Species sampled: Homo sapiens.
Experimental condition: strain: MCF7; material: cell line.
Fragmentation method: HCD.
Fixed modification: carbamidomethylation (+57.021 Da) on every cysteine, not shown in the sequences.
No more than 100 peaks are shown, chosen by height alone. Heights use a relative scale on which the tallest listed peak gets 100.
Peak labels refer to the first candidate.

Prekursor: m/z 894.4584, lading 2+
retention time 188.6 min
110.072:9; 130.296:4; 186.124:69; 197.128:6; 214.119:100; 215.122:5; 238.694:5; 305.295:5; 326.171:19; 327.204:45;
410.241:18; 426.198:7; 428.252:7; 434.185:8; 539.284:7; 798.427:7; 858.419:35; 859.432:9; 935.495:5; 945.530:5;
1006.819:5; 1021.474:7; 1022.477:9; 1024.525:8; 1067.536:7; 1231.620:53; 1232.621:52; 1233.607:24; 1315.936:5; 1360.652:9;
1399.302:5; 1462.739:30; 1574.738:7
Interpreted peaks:
m/z 434.19: y(3) +HMF
m/z 858.42: y(7)
m/z 1021.47: y(8) +Y
m/z 1231.62: y(10) +PI
m/z 1360.65: y(11) +E
m/z 214.12: b(2) +NV
m/z 327.20: b(3) +I
m/z 428.25: b(4) +T
m/z 410.24: b(4)-H2O
m/z 539.28: b(5)-H2O
m/z 186.12: a(2)
m/z 326.17: internal-PEV
m/z 110.07: immonium H
m/z 215.12: b(2) iso1
m/z 1232.62: y(10) iso1
Best candidate: NVITEPIYPEVVHMF (confidence 99%)
Mods: none; Calculated monoisotopic mass: 1786.8964 Da; Precursor mass error: +3.3 ppm; Explained intensity: 74%; Protein match: Serine/threonine-protein phosphatase 2A 56 kDa regulatory subunit gamma isoform (PPP2R5C, Q13362); Location: 85-99; Observed mass: 1786.902 Da; Residues whose order the peaks leave open: N1-V2, P6-I7, P9-V12, H13-F15